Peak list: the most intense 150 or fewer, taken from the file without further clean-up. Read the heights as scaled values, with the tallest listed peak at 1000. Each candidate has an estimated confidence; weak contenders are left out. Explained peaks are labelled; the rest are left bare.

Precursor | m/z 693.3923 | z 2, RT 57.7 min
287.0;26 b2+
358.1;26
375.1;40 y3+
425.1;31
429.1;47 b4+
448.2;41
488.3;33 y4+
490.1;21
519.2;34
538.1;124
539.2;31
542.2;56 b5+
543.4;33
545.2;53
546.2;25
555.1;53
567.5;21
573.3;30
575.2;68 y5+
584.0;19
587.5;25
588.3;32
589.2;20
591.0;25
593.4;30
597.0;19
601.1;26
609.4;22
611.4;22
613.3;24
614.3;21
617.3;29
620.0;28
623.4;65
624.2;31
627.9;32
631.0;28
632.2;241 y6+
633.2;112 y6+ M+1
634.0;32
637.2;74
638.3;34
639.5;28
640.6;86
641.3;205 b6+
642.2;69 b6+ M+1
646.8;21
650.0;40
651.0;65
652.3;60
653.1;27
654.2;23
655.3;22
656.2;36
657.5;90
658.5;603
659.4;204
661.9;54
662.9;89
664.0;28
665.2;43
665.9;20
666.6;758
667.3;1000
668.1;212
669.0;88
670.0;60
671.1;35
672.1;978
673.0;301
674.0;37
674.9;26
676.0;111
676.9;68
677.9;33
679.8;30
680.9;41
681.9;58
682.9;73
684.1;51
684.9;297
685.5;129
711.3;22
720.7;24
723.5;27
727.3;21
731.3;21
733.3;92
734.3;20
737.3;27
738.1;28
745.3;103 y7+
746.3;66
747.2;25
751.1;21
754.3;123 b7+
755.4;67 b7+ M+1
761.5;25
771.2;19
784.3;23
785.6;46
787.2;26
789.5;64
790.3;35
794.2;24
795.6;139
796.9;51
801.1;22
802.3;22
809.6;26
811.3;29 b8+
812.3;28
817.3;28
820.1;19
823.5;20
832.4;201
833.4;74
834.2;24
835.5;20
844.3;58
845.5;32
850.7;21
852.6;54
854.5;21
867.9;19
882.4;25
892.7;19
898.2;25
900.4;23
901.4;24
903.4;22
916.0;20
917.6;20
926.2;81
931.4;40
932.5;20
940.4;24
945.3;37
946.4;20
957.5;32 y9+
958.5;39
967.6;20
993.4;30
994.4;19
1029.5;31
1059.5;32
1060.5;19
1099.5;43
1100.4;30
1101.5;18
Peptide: [Carbamidomethyl]-TQAALVLGSLEAR
ID confidence: 0.40

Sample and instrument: Sample conditions: material: liver. Peptides were produced with trypsin as the protease. These are CID spectra. Fragment masses are of low resolution, good to about 0.5 m/z.